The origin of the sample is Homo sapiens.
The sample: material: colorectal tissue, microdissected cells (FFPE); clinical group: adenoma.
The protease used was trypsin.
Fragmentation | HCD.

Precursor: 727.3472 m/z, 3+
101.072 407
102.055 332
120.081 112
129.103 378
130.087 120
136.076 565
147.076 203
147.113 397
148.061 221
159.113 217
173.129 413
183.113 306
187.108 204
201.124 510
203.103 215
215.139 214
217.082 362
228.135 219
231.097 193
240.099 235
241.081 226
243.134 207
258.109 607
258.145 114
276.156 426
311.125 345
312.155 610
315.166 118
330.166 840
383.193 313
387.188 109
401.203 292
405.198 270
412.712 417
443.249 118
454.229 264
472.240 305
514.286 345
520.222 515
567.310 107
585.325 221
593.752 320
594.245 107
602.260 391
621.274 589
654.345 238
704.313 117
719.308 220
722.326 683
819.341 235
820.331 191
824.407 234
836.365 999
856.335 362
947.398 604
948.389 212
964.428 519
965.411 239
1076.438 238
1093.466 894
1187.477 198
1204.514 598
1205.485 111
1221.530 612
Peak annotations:
ion	m/z
y1	147.113
y2	276.156
y3	405.198
y3++	203.103
y4	520.222
y5	621.274
y6	722.326
y7	836.365
y8	964.428
y9	1093.466
y10	1221.530
y12++	704.313
b2	201.124
b3	330.166
b4	443.249
b5	514.286
b6	585.325
y1-H2O	129.103
y1-NH3	130.087
y2-H2O	258.145
y3-H2O	387.188
y7-NH3	819.341
y8-NH3	947.398
y9-NH3	1076.438
y10-NH3	1204.514
y10-H2O++	602.260
b2-H2O	183.113
b3-H2O	312.155
b6-H2O	567.310
b7-H2O	654.345
a2	173.129
internal-SV-CO	159.113
internal-SV	187.108
internal-EL-CO	215.139
internal-SE	217.082
internal-VQ	228.135
internal-QE-H2O	240.099
internal-EL	243.134
internal-QE	258.109
internal-SVQ	315.166
internal-SELA	401.203
Q immonium	101.072
E immonium	102.055
Candidate: LSELAASTSVQEQNTTDEEK, probability 0.99
Formula: C88H146N24O40
Monoisotopic mass: 2179.0128 Da
Protein match: Protein CLEC16A (CLEC16A, Q2KHT3)
Residues: 446-465
Organism: Homo sapiens
Observed mass: 2179.020 Da